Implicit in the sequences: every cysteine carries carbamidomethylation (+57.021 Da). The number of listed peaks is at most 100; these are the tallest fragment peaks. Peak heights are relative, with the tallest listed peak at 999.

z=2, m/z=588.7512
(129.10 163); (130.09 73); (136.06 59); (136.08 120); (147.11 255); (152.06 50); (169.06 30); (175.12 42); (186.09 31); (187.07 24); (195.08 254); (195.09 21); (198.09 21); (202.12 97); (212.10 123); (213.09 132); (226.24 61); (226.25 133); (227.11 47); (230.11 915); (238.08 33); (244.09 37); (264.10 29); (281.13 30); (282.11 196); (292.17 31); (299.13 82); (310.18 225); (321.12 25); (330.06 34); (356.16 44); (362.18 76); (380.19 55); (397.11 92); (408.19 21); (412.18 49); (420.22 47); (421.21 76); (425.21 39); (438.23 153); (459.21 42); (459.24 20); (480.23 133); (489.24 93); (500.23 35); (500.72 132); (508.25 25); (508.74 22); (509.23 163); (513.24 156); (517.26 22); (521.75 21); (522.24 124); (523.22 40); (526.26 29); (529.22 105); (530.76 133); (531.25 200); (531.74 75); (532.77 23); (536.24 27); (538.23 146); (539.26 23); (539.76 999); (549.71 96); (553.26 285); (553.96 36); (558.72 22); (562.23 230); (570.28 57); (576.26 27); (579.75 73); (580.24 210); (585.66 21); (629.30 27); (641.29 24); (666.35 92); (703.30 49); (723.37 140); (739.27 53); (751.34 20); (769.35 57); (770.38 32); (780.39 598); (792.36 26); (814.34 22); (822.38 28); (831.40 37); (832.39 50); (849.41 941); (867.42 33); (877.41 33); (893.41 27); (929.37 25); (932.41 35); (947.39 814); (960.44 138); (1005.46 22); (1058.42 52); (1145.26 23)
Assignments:
ion	m/z
y1 +K	147.11
y2 +Y	310.18
y3 +Q	438.23
y4 +D	553.26
y5 +L	666.35
y6 +G	723.37
y7 +G	780.39
y8 +S(ph)	947.39
y9++ +Q	538.23
b2 +TQ	230.11
b3 +S(ph)	397.11
b7	739.27
y1-H2O	129.10
y1-NH3	130.09
y2-H2O	292.17
y3-H2O	420.22
y3-NH3	421.21
y4-NH3	536.24
y8-H3PO4	849.41
y8-H2O	929.37
y8-H3PO4++	425.21
y9-NH3	1058.42
y9-H3PO4++	489.24
y9-H2O++	529.22
b2-H2O	212.10
b2-NH3	213.09
b3-H3PO4	299.13
b4-H3PO4	356.16
b6-H3PO4	526.26
b7-H3PO4	641.29
b8-H3PO4	769.35
b9-H3PO4	932.41
a2	202.12
p-H3PO4++	539.76
p-H2O++	579.75
p-NH3++	580.24
int. DQ	244.09
Y immonium	136.08
Likeliest peptide: TQS(ph)GGLDQYK
Probability correct: 0.99
Next best: none in contention
PTMs: phosphorylation on S3
Formula: C46H74N13O21P
Cleavages seen: 9 of 9
Stretches of unproven order: none

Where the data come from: Species sampled: Arabidopsis thaliana. Experimental condition: strain: Col-0; genotype: wild type; material: shoot; treatment: abscisic acid (ABA); dose: 50 µM; time: 90 min; extract: phosphopeptide enrichment (HAMMOC). Protein digestion was performed with trypsin. Measured on Q Exactive (HCD).